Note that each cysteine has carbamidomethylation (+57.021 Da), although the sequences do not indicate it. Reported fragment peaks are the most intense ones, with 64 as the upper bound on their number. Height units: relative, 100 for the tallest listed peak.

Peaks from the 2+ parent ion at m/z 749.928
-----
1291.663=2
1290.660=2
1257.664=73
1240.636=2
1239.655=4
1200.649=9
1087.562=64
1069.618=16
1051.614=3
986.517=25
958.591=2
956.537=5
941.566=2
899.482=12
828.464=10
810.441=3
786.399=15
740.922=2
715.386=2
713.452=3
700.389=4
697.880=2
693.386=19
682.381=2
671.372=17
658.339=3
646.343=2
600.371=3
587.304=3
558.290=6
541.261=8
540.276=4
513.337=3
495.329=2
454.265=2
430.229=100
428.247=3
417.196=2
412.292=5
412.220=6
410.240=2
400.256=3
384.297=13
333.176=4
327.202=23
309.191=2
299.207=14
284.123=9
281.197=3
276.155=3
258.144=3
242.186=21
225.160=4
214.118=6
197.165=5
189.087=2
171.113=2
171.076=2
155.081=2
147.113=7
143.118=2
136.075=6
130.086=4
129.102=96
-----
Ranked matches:
- LKGITSLDLQPGEK (very strong, 99%)
PTMs: none; Molecular formula: C66H115N17O22; Theoretical neutral mass: 1497.8403 Da; Bonds covered: 13 of 13; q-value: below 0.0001; Source protein: Rieske domain-containing protein (SMACR_09295, A0A8S9A1D5); Measured neutral mass: 1497.841 Da; Order taken from the database: none
Fragment annotation:
y1-H2O 129.10
y1-NH3 130.09
GI-CO internal 143.12
y1 147.11
PG internal 155.08
TS-H2O internal 171.08
GI internal 171.11
TS internal 189.09
b2-NH3 225.16
b2 242.19
y2-H2O 258.14
y2 276.16
b3-H2O 281.20
PGE internal 284.12
b3 299.21
y3 333.18
a4 384.30
KGIT internal 400.26
y4-H2O 412.22
b4 412.29
TSLD internal 417.20
y4 430.23
b5-H2O 495.33
b5 513.34
y5-H2O 540.28
y5-NH3 541.26
y5 558.29
b6 600.37
y6 671.37
y13²⁺ 693.39
b7 713.45
prec-H2O²⁺ 740.92
y7 786.40
y8 899.48
b9 941.57
y9 986.52
b10-H2O 1051.61
b10 1069.62
y10 1087.56
y11 1200.65
y12-H2O 1239.66
y12-NH3 1240.64
y12 1257.66

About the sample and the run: Material from Sordaria macrospora was analysed. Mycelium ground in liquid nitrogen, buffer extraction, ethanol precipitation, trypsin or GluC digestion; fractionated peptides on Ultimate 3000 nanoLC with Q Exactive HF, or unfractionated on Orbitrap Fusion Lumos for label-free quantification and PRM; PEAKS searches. Sample details: strain: R19027 (wild type); genotype: wild type; genome: PRJNA391581; material: mycelium; time: 7 days; medium: BMM liquid medium; method: trypsin digestion, pH 8. The proteins underwent trypsin digestion.